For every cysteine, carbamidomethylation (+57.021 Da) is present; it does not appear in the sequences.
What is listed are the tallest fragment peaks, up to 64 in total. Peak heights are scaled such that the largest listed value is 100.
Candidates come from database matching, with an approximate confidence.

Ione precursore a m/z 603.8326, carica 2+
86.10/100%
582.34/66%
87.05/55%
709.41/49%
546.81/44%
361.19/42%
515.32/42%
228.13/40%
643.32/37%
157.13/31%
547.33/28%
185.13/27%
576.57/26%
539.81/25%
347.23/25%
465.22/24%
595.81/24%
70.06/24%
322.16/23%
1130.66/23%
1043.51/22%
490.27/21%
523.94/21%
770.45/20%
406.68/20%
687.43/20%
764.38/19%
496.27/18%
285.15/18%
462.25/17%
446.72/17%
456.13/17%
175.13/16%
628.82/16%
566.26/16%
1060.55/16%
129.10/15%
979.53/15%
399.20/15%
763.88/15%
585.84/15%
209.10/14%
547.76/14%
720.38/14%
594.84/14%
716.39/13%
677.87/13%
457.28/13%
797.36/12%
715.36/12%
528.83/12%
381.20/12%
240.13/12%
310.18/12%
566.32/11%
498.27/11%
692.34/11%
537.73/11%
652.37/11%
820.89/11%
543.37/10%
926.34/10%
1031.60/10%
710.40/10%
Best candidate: (+43.01)-ALGNVGHPASIK
Chance of being right: 75%
Alternative assignments: none found
Measured neutral mass: 1205.651 Da
Marked peaks:
ion	m/z
y3	347.23
y5	515.32
y6	652.37
y7	709.41
y10	979.53
y10^2	490.27
y11^2	546.81
b2	228.13
b3	285.15
b4	399.20
b5	498.27
b7	692.34
b11	1060.55
y1-H2O	129.10
b11-NH3	1043.51
a1	87.05
imm. P	70.06
imm. L/I	86.10

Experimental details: Proteins were proteolysed with trypsin. MS/MS fragmentation: CID.